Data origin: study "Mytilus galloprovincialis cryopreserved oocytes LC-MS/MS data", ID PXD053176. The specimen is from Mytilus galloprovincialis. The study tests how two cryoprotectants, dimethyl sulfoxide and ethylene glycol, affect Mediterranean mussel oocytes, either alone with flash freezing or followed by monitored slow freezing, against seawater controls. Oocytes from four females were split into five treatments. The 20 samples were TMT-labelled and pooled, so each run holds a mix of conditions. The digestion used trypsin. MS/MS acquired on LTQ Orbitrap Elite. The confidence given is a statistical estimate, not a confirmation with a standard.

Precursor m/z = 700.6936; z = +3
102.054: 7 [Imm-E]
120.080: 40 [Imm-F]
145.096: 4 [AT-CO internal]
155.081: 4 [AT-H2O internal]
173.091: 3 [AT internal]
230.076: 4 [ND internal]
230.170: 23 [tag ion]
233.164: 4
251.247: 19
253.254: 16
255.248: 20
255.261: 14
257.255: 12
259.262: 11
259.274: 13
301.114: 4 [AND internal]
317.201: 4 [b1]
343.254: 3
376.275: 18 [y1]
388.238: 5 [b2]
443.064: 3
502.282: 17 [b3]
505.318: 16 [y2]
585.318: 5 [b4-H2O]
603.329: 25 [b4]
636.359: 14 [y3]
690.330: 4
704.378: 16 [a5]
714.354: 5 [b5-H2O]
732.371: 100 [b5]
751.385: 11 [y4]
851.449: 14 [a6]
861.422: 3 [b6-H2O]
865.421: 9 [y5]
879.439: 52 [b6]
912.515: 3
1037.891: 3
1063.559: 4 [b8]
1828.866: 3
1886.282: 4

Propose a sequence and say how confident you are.
(+229.16)-SANTEFIATANDMEK(+229.16) [secure]

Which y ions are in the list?
y1, y2, y3, y4 and y5.

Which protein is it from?
VWFD domain-containing protein (MGAL_10B075027, A0A8B6DL53), residues 642 to 656.

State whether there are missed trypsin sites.
Missed cleavages: none.

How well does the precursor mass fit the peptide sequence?
The theoretical value, m/z 700.6943, yields a relative error of -1.0 ppm.